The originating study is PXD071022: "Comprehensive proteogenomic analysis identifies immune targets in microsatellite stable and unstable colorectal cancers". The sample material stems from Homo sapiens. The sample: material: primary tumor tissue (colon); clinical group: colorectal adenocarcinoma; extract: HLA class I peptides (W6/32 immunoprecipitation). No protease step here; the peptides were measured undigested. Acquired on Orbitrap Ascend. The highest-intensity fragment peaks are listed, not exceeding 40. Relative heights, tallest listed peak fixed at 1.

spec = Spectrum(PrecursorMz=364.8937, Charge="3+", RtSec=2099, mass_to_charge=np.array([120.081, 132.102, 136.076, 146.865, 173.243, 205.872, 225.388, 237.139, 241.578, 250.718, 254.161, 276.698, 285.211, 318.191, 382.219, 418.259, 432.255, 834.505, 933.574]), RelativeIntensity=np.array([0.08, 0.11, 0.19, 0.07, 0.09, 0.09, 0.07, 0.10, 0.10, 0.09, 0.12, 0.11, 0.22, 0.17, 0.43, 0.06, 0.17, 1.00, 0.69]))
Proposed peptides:
- RPPQRQVVL	0.99
Modifications: none; Elemental formula: C48H85N17O12; Calculated monoisotopic mass: 1091.6564 Da; Source protein: Nuclear pore complex protein Nup205 (NUP205, Q92621); Protein's organism: Homo sapiens; Precursor neutral mass: 1091.659 Da
Labelled peaks: 132.102: y1, 237.139: b2-NH3, 254.161: b2, 318.191: b5^2, 382.219: b6^2